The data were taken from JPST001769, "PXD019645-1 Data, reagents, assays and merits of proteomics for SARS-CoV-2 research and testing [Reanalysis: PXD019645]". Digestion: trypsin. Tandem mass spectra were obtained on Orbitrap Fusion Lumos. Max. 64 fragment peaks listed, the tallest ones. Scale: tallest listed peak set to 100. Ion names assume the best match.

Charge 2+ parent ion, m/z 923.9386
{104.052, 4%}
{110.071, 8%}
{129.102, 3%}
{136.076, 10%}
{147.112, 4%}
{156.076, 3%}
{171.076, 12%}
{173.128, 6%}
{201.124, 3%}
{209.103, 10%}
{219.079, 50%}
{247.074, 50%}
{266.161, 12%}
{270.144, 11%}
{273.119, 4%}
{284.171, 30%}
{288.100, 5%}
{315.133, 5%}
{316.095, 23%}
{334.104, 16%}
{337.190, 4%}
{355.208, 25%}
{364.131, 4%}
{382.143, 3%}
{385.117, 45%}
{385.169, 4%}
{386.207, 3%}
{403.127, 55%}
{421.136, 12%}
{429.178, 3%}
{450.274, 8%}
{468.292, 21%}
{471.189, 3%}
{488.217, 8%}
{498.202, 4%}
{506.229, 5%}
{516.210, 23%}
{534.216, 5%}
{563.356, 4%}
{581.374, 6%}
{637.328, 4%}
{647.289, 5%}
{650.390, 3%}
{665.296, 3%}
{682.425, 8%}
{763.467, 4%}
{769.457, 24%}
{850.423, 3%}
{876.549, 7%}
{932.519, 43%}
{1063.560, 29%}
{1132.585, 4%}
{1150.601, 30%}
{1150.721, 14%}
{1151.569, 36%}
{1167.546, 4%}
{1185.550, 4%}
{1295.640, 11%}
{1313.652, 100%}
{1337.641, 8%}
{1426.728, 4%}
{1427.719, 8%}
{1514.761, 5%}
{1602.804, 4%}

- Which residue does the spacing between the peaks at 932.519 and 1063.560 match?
  Between the peaks lies a gap of 131.041, matching methionine (M), for which the residue mass is 131.040.

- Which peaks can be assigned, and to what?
  147.11 y1 +K
284.17 y2 +H
355.21 y3 +A
468.29 y4 +L
581.37 y5 +L
682.43 y6 +T
769.46 y7 +S
932.52 y8 +Y
1063.56 y9 +M
1150.60 y10 +S
1313.65 y11 +Y
1426.73 y12 +I
247.07 b2 +DM
334.10 b3 +S
421.14 b4 +S
534.22 b5 +I
129.10 y1-H2O
266.16 y2-H2O
1132.59 y10-H2O
1295.64 y11-H2O
316.10 b3-H2O
403.13 b4-H2O
516.21 b5-H2O
219.08 a2
506.23 a5
173.13 internal SI-CO
201.12 internal SI
209.10 internal AH
364.13 internal YSM-H2O
382.14 internal YSM
104.05 imm(M)
110.07 imm(H)
136.08 imm(Y)

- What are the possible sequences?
  DMSSIYSMYSTLLAHK [very high]

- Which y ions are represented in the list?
  y1, y2, y3, y4, y5, y6, y7, y8, y9, y10, y11 and y12.

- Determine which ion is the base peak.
  m/z 1313.652 is labelled y11, which refers to the last 11 residues (YSMYSTLLAHK), charge 1+.

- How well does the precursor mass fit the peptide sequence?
  By calculation the m/z is 923.9393, which means an error of -0.8 ppm.